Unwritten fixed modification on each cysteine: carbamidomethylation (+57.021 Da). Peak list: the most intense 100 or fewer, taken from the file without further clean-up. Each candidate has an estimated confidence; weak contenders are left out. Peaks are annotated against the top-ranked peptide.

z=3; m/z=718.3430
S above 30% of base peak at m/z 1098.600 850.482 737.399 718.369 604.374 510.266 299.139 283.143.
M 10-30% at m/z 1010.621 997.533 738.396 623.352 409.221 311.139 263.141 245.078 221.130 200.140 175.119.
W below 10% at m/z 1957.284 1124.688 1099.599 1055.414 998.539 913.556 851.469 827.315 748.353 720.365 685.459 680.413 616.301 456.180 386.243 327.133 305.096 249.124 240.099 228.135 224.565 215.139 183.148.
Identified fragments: 737.399 [y6+]; 510.266 [y4+]; 299.139 [a2+]; 850.482 [y7+]; 1098.600 [y9+]; 623.352 [y5+]; 997.533 [y8+]; 175.119 [y1+]; 738.396 [y6+ isotope]; 200.140 [internal-LN-CO]; 245.078 [internal-DE]; 409.221 [y3+]; 221.130 [internal-TF-CO]; 720.365 [y6-NH3+]; 998.539 [y8+ isotope]; 327.133 [b2+]; 228.135 [internal-LN]; 249.124 [internal-TF]; 215.139 [internal-IT]; 1055.414 [b9+]; 1099.599 [y9+ isotope]; 456.180 [b3+]; 827.315 [b7+]
First choice: YYEQGADEVTFLNITSFR
Assignment confidence: very strong
Also possible: none close
PTMs: none | Formula: C98H141N23O32 | Theoretical neutral mass: 2152.0113 Da | Mass error: -1.9 ppm | Cleavages seen: 11 of 17 | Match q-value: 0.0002 | Protein match: Imidazole glycerol phosphate synthase hisHF (SMACR_06935, A0A8S8ZRT9) | Residues: 283-300 | Taxon: Sordaria macrospora | Residues the ladder does not order: Q4-D7, E8-V9, S16-F17

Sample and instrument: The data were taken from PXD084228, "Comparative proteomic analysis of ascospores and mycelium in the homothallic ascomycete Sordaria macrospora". The origin of the sample is Sordaria macrospora. The study compares the proteomes of wild-type Sordaria macrospora sexual spores (ascospores) and vegetative mycelium to understand spore stress resistance. Three biological replicates per stage were analysed by label-free quantitative LC-MS after gel fractionation of each sample. Sample conditions: genotype: wild type; medium: SWG medium. Protein cleavage by trypsin. Acquired on Q Exactive HF with HCD.